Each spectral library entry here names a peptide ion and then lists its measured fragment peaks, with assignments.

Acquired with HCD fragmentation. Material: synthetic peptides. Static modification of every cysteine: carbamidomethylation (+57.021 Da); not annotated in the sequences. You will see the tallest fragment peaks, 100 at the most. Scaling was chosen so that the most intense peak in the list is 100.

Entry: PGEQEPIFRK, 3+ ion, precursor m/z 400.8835
120.080	3	imm(F)
129.102	8	y1-H2O
130.050	4	?
136.075	2	?
147.113	3	y1
155.081	5	b2
159.077	2	internal GE-CO
159.113	3	?
175.118	4	?
183.149	8	internal PI-CO
187.071	4	internal GE
192.598	3	?
207.114	2	?
211.144	4	internal PI
213.354	2	?
225.644	4	y3(2+)
230.593	2	?
239.600	4	?
243.131	2	?
253.597	7	?
256.130	2	a3
257.119	5	?
258.108	5	internal EQ
271.116	11	?
284.125	9	b3
296.641	4	?
301.151	3	?
303.215	3	y2
311.841	2	?
315.129	5	internal GEQ
319.641	8	?
322.189	5	?
330.713	100	y5(2+)
338.139	2	?
340.909	2	?
349.152	2	?
353.185	2	?
362.184	7	?
367.161	2	?
373.548	2	?
379.900	22	?
381.550	5	?
382.211	3	?
384.189	2	a4
385.548	2	?
386.229	9	y6-H2O(2+)
389.206	4	?
392.231	3	?
394.173	4	b4-H2O
394.546	2	?
394.881	54	p-H2O(3+)
395.157	4	b4-NH3
412.183	40	b4
433.264	2	?
441.255	3	?
441.751	2	?
442.774	7	?
444.171	2	internal GEQE
450.283	76	y3
450.754	5	y7-NH3(2+)
456.291	3	?
459.265	5	y7(2+)
466.755	6	?
479.252	2	?
479.749	3	?
482.741	2	?
492.310	5	?
494.785	3	?
495.222	2	?
498.281	2	?
506.189	2	?
506.269	2	?
506.786	6	?
507.782	5	?
513.231	4	a5
514.781	6	y8-H2O(2+)
521.793	2	?
523.215	5	b5-H2O
523.787	7	y8(2+)
524.202	6	b5-NH3
527.772	4	b9(2+)
532.324	6	?
532.817	2	?
534.784	2	?
535.801	3	?
536.776	7	?
541.225	73	b5
543.299	7	?
543.793	6	?
544.813	2	?
552.296	57	y9(2+)
563.366	25	y4
571.826	4	?
627.346	4	?
638.279	12	b6
660.419	58	y5
751.367	2	b7
789.461	2	y6
879.539	2	?
932.511	2	?
Certainty: near certain, 99%

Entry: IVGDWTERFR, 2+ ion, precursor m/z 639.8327
129.102	17	?
147.113	2	?
147.415	2	?
160.018	2	?
175.119	11	y1
185.165	13	a2
213.160	9	b2
235.064	1	?
242.185	2	a3
268.205	1	?
287.067	4	?
289.957	1	?
291.257	1	?
292.132	3	?
307.144	1	?
322.188	4	y2
347.171	5	?
357.168	1	?
371.228	2	?
377.269	1	?
385.209	3	b4
421.194	1	?
432.613	1	?
438.729	2	y6-H2O(2+)
446.338	1	?
447.733	100	y6(2+)
461.262	6	y3-NH3
472.525	1	?
478.289	15	y3
487.259	1	?
493.278	1	?
496.240	2	y7-H2O(2+)
505.246	3	y7(2+)
516.304	3	?
533.756	8	y8(2+)
543.291	2	?
560.743	1	?
574.781	2	y9-NH3(2+)
575.279	2	y9-NH3(2+) iso1
576.801	2	?
577.357	2	?
583.289	6	y9(2+)
585.309	3	?
585.683	2	?
587.368	1	?
590.303	4	y4-NH3
607.334	2	y4
608.309	10	?
608.834	2	?
611.303	4	?
614.630	1	?
615.359	3	?
617.303	11	?
617.813	9	?
621.844	1	?
622.314	9	?
625.316	2	?
630.370	13	?
630.821	9	?
630.862	18	?
631.319	29	p-NH3(2+)
635.321	4	?
644.391	4	?
649.039	1	?
662.384	4	?
663.381	6	?
691.352	4	y5-NH3
695.385	2	?
708.382	2	y5
776.469	2	?
777.475	4	?
801.379	3	b7
818.904	1	?
824.435	1	?
850.607	2	?
862.340	1	?
864.411	2	?
877.428	4	y6-NH3
894.455	2	y6
905.510	3	?
907.514	4	?
916.486	1	?
957.482	4	b8
1034.551	2	?
1035.556	9	?
1036.559	15	?
1049.481	15	y8-NH3
1066.506	4	y8
1076.548	2	a9
1090.522	2	?
1102.628	2	?
1104.548	6	b9
1122.557	3	?
1126.029	1	?
1126.202	2	?
1148.647	3	?
1149.525	1	?
1149.652	14	?
1150.641	4	?
1153.472	2	?
Certainty: near certain, 99%

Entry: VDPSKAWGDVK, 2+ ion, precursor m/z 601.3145
129.103	1	y1-H2O
147.113	2	y1
187.108	1	a2
215.103	5	b2
246.181	19	y2
313.188	2	internal PSK
361.197	1	?
418.232	1	y4
485.259	2	y9-H2O(2+)
494.267	100	y9(2+)
551.779	8	y10(2+)
591.810	4	?
592.311	7	p-H2O(2+)
598.327	1	b6
604.304	2	y5
675.347	3	y6
742.352	3	?
803.447	1	y7
841.426	2	b8
956.448	11	b9
987.529	6	y9
1055.519	1	b10
Certainty: near certain, 99%

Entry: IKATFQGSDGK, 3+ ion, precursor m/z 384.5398
120.081	28	imm(F)
129.066	1	?
129.102	21	y1-H2O
145.097	2	internal AT-CO
147.113	3	y1
165.102	2	?
173.092	3	internal AT
186.124	3	y2-H2O
203.600	2	y4(2+)
204.134	27	y2
216.097	1	?
219.149	7	?
228.134	1	?
232.111	2	y5(2+)
235.660	2	?
242.186	5	b2
244.665	7	?
247.145	3	?
249.657	4	?
258.171	7	?
258.663	10	?
262.664	2	?
267.176	35	?
272.168	5	b5-H2O(2+)
276.133	3	internal FQ
278.622	3	?
281.174	6	b5(2+)
287.135	8	y6-H2O(2+)
287.630	4	y6-NH3(2+)
289.686	13	?
296.141	6	y6(2+)
301.185	1	internal KAT
302.148	2	?
308.695	2	?
311.172	1	?
313.687	3	?
319.161	7	y3
322.692	5	?
327.206	1	?
327.683	2	?
329.182	8	?
331.206	6	?
336.197	1	b6-H2O(2+)
336.691	4	b6-NH3(2+)
344.709	1	?
345.202	9	b6(2+)
361.162	4	y7-NH3(2+)
369.676	3	y7(2+)
372.862	2	?
377.880	2	?
378.539	3	p-H2O(3+)
378.865	15	p-NH3(3+)
379.201	15	p-NH3(3+) iso1
388.145	1	internal QGSD
396.261	2	b4-H2O
400.227	1	?
406.193	10	y4
411.686	1	y8-NH3(2+)
413.746	1	?
414.272	8	b4
420.261	3	?
431.229	2	?
443.741	2	?
444.752	1	?
445.206	6	y5-H2O
446.709	2	y9-H2O(2+)
447.207	2	y9-NH3(2+)
448.254	3	internal KATF
452.254	23	?
455.717	2	y9(2+)
457.232	1	?
458.238	3	?
463.215	100	y5
465.284	1	?
474.746	1	b9(2+)
476.250	9	?
502.247	3	?
507.292	3	?
510.760	3	y10-H2O(2+)
511.252	24	y10-NH3(2+)
516.784	3	?
519.765	41	y10(2+)
525.304	9	?
525.788	14	?
533.344	2	a5
543.331	3	b5-H2O
556.233	2	?
560.312	3	?
561.340	13	b5
573.258	3	y6-H2O
574.247	40	y6-NH3
576.320	6	?
578.367	9	?
591.273	12	y6
688.409	3	?
703.304	1	?
738.339	2	y7
835.395	2	?
839.383	1	y8
910.419	1	y9
Certainty: near certain, 99%

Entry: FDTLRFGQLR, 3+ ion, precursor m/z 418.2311
120.081	42	imm(F)
191.118	2	?
217.098	6	?
235.108	12	a2
263.103	13	b2
364.150	1	b3
388.730	3	y6(2+)
412.228	18	p-H2O(3+)
445.272	9	y7(2+)
473.281	1	y4
473.781	1	?
486.794	2	y8-H2O(2+)
487.288	2	?
495.796	97	y8(2+)
544.305	19	y9-H2O(2+)
553.309	100	y9(2+)
586.861	1	?
620.352	1	y5
Certainty: near certain, 99%

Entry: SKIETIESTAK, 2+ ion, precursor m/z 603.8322
129.102	36	y1-H2O
147.113	5	y1
151.015	1	?
171.112	3	?
197.163	1	?
198.124	9	b2-H2O
199.108	2	b2-NH3
216.134	89	b2
218.150	3	y2
270.134	3	?
270.181	3	?
294.181	2	?
311.207	11	b3-H2O
312.192	1	b3-NH3
319.200	2	y3
329.218	34	b3
399.222	2	?
406.227	9	y4
440.253	2	b4-H2O
458.261	14	b4
496.275	1	y9(2+)
521.783	1	?
535.271	12	y5
541.300	3	b5-H2O
559.309	6	b5
560.316	11	y10(2+)
575.297	1	?
581.327	2	?
581.821	4	?
582.307	1	?
585.827	3	?
586.315	4	?
586.799	1	?
588.328	1	?
588.826	2	?
589.313	1	?
594.307	3	?
594.829	47	p-H2O(2+)
595.822	3	?
597.629	1	?
599.655	3	?
608.042	4	?
608.562	2	?
648.355	11	y6
654.382	2	b6-H2O
672.395	7	b6
749.404	28	y7
793.712	1	?
796.311	2	?
799.536	2	?
801.441	7	b7
801.861	1	?
860.453	1	?
878.446	58	y8
888.479	2	b8
973.533	1	y9-H2O
979.317	1	?
989.527	2	b9
991.531	100	y9
1042.538	2	b10-H2O
1060.544	5	b10
1061.581	2	?
1078.561	2	?
Certainty: near certain, 99%